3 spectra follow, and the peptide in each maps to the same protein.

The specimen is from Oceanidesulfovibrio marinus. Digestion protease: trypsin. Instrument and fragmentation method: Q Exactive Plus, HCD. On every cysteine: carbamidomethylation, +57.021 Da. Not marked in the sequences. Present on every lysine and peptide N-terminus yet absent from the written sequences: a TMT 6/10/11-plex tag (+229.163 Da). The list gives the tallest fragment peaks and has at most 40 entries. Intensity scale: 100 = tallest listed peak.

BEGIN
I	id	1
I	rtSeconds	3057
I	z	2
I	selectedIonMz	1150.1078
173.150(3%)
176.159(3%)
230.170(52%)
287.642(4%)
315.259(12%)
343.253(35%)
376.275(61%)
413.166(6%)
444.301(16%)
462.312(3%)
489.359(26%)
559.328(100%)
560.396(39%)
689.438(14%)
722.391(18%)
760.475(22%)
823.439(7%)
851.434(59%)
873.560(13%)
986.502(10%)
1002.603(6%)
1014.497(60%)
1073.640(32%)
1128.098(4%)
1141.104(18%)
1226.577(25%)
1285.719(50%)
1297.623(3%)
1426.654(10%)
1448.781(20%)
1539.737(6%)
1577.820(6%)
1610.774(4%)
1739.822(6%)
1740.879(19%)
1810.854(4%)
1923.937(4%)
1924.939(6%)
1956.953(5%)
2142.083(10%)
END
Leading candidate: LTDYEYPDAEIAEALK
Confidence in the match: high
What each peak is:
y1	376.275
y2	489.359
y3	560.396
y4	689.438
y5	760.475
y6	873.560
y7	1002.603
y8	1073.640
y10	1285.719
y11	1448.781
y12	1577.820
y13	1740.879
y15	1956.953
b1	343.253
b2	444.301
b3	559.328
b4	722.391
b5	851.434
b6	1014.497
b8	1226.577
b9	1297.623
b10	1426.654
b11	1539.737
b12	1610.774
b13	1739.822
b14	1810.854
b15	1923.937
a1	315.259
a5	823.439
a6	986.502
prec-H2O++	1141.104
int PDAE	413.166
whole tag	230.170
b15 iso1	1924.939

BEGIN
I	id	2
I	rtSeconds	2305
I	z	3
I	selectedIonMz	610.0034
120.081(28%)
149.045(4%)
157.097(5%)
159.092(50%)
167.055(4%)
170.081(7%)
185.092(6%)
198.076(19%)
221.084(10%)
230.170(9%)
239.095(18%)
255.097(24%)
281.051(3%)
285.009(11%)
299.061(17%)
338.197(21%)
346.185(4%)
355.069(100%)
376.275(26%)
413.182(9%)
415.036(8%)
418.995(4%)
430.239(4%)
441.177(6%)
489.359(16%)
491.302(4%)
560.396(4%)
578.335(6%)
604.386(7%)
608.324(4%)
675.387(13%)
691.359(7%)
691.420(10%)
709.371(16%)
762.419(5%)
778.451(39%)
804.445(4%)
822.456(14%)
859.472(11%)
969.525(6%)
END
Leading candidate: SYGATIFPSPSDK
Confidence in the match: high
What each peak is:
y1	376.275
y2	491.302
y3	578.335
y4	675.387
y4++	338.197
y5	762.419
y6	859.472
y6++	430.239
b4	608.324
b5	709.371
b6	822.456
b7	969.525
b5-H2O	691.359
b6-H2O	804.445
immonium F	120.081
whole tag	230.170

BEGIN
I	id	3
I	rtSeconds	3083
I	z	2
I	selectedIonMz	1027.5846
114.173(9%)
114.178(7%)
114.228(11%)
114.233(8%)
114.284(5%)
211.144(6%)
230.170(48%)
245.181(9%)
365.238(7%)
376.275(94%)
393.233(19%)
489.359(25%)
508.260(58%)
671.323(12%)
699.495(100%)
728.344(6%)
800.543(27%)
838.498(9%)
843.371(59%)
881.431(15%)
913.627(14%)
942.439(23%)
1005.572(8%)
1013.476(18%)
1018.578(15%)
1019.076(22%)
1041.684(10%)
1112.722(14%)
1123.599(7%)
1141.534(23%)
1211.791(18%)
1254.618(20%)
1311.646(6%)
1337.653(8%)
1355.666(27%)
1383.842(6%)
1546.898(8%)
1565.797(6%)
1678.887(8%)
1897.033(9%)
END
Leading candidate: YDYGDVAQLTPLIK
Confidence in the match: high
What each peak is:
y1	376.275
y2	489.359
y4	699.495
y5	800.543
y6	913.627
y7	1041.684
y8	1112.722
y9	1211.791
y11	1383.842
y12	1546.898
b1	393.233
b2	508.260
b3	671.323
b4	728.344
b5	843.371
b6	942.439
b7	1013.476
b8	1141.534
b9	1254.618
b10	1355.666
b12	1565.797
b13	1678.887
b10-H2O	1337.653
a1	365.238
prec-H2O++	1018.578
prec-NH3++	1019.076
int PL	211.144
whole tag	230.170

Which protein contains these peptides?
Tryptophan synthase beta chain (trpB, A0ABX6NIE9).

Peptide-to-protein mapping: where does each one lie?
SYGATIFPSPSDK (175-187), YDYGDVAQLTPLIK (305-318), LTDYEYPDAEIAEALK (426-441).

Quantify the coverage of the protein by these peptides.
10%, that is 43 of 446 residues.